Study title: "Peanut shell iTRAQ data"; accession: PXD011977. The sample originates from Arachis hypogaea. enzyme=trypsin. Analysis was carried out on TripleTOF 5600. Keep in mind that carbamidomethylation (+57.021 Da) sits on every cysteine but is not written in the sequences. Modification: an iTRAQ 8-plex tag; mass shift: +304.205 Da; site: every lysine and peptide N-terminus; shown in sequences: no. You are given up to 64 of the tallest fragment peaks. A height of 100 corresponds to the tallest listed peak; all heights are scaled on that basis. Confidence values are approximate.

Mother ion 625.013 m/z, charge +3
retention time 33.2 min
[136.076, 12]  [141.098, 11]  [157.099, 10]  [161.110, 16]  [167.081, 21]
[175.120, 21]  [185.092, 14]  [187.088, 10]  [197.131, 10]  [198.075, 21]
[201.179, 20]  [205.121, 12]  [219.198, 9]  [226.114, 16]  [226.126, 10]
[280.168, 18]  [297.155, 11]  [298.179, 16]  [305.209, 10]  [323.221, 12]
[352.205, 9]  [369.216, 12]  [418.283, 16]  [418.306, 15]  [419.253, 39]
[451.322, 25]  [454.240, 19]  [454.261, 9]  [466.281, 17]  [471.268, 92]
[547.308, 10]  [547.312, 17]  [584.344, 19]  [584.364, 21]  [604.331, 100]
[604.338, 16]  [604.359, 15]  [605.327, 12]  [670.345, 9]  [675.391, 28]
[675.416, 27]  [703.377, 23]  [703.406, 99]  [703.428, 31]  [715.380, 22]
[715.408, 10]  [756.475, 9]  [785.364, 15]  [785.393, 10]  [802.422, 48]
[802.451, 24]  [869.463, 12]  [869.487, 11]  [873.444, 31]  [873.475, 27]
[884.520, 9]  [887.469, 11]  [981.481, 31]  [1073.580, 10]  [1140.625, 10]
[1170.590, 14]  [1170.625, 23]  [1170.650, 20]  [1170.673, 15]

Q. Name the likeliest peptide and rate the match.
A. NQGVPSLASMLPGAAR
Probability correct: 99%

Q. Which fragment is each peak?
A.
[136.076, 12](unknown)  [141.098, 11](unknown)  [157.099, 10](unknown)  [161.110, 16](unknown)  [167.081, 21](unknown)
[175.120, 21](y1)  [185.092, 14](unknown)  [187.088, 10](unknown)  [197.131, 10](unknown)  [198.075, 21](unknown)
[201.179, 20](unknown)  [205.121, 12](unknown)  [219.198, 9](unknown)  [226.114, 16](unknown)  [226.126, 10](unknown)
[280.168, 18](unknown)  [297.155, 11](internal PGAA)  [298.179, 16](unknown)  [305.209, 10](unknown)  [323.221, 12](unknown)
[352.205, 9](unknown)  [369.216, 12](internal PSLA)  [418.283, 16](unknown)  [418.306, 15](unknown)  [419.253, 39](b1)
[451.322, 25](unknown)  [454.240, 19](y5-NH3)  [454.261, 9](unknown)  [466.281, 17](unknown)  [471.268, 92](y5)
[547.308, 10](unknown)  [547.312, 17](b2)  [584.344, 19](y6)  [584.364, 21](unknown)  [604.331, 100](unknown)
[604.338, 16](b3)  [604.359, 15](unknown)  [605.327, 12](unknown)  [670.345, 9](unknown)  [675.391, 28](unknown)
[675.416, 27](unknown)  [703.377, 23](unknown)  [703.406, 99](b4)  [703.428, 31](unknown)  [715.380, 22](y7)
[715.408, 10](unknown)  [756.475, 9](unknown)  [785.364, 15](unknown)  [785.393, 10](y8-NH3)  [802.422, 48](y8)
[802.451, 24](unknown)  [869.463, 12](unknown)  [869.487, 11](b6-H2O)  [873.444, 31](unknown)  [873.475, 27](y9)
[884.520, 9](unknown)  [887.469, 11](unknown)  [981.481, 31](unknown)  [1073.580, 10](y11)  [1140.625, 10](b9-H2O)
[1170.590, 14](unknown)  [1170.625, 23](y12)  [1170.650, 20](unknown)  [1170.673, 15](unknown)

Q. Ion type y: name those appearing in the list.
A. y1, y5, y6, y7, y8, y9, y11 and y12.

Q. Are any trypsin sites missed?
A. Missed cleavages: none.

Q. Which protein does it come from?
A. ER membrane protein complex subunit 7 beta-sandwich domain-containing protein (Ahy_A08g040930, A0A445C138), residues 191 to 206 (shared; other genes: 1).

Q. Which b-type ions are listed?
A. b1, b2, b3 and b4.